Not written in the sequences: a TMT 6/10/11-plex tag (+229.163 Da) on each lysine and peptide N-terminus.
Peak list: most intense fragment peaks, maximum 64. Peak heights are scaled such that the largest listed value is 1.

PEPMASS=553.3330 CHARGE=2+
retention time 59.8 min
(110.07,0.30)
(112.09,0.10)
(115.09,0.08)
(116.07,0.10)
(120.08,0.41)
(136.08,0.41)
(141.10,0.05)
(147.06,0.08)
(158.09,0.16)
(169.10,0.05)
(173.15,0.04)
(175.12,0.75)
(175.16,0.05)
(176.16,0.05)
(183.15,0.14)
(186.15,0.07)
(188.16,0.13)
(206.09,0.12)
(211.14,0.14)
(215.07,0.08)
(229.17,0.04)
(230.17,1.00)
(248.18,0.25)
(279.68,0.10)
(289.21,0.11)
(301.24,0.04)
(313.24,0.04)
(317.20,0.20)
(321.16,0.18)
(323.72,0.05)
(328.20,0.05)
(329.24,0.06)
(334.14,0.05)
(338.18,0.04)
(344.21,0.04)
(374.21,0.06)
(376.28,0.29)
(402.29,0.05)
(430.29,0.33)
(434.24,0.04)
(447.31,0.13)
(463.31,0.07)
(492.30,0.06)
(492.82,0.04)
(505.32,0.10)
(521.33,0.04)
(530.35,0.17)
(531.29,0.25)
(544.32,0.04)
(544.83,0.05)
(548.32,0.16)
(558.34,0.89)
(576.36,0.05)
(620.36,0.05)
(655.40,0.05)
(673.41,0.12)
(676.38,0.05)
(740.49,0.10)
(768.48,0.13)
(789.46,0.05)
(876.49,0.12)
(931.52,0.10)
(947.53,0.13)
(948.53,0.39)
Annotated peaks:
y1 +R	175.12
y2 +Y	338.18
y4 +PL	548.32
y5 +Q	676.38
y6 +L	789.46
b1 +S	317.20
b2 +L	430.29
b3 +Q	558.34
b4 +P	655.40
b5 +L	768.48
y1-NH3	158.09
y2-NH3	321.16
y3-NH3	434.24
y4-NH3	531.29
a1	289.21
a2	402.29
a3	530.35
a5	740.49
parent-H2O²⁺	544.32
int(PL-CO)	183.15
int(PL)	211.14
int(PLY)	374.21
imm R-NH3	112.09
imm Y	136.08
intact tag	230.17
parent-H2O²⁺ isotope	544.83
Leading candidate: SLQPLYR (almost certain, 99%)
PTMs: only the fixed ones; Monoisotopic mass: 1104.6494 Da; Error: +1.8 ppm; Share of listed intensity explained: 58%; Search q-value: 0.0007; Protein match: Deoxyribonuclease-2-alpha (DNASE2, O00115); Precursor neutral mass: 1104.651 Da

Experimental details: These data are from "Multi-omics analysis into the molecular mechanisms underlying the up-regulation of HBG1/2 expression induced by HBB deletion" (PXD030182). Sample: Homo sapiens. The study asks how homozygous knockout of HBB in the human erythroid progenitor cell line HUDEP2 leads to up-regulation of HBG1/2 (fetal globin). Wild-type and HBB-knockout cells (three biological replicates each) were compared by ATAC-seq, RNA-seq, TMT-labelled proteomics and TiO2-enriched phosphoproteomics. Conditions of this sample: strain: HUDEP2; material: cells; mixed conditions: wild type and HBB knockout. Proteins were cut into peptides with trypsin. Instrument: LTQ Orbitrap, HCD.